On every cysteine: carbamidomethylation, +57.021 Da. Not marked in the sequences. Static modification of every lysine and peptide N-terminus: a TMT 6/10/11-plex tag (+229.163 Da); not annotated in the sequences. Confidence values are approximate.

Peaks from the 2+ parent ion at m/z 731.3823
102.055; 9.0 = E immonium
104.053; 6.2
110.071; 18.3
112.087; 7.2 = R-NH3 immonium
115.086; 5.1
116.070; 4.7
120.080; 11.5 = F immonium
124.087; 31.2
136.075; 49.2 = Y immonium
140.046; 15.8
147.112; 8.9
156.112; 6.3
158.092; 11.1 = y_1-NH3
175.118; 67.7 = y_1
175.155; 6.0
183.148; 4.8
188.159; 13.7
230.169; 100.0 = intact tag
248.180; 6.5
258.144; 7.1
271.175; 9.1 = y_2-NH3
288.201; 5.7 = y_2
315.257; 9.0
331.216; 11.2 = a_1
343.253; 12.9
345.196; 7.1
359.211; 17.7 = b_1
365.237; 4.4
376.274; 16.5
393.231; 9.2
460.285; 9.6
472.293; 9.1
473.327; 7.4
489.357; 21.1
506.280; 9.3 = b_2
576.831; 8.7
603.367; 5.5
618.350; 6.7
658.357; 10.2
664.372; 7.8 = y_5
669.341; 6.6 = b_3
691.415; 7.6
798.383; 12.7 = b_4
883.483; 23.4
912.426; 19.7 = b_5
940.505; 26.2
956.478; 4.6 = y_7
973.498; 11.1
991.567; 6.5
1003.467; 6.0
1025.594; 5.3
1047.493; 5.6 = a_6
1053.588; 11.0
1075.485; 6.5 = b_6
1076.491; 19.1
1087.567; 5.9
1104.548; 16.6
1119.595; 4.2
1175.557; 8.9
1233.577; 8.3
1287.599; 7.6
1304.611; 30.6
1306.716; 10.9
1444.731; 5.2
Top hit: EFYENYVLR
ID confidence: confident, 99%
Calculated monoisotopic mass: 1460.7503 Da
Explained intensity: 43%
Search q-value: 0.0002
Species: Nematostella vectensis
Order not fixed by the main ion series: none

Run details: The origin of the sample is Nematostella vectensis. Sample details: material: decellularized mesoglea (extracellular matrix). The digest was prepared with trypsin. The spectra were recorded on Q Exactive.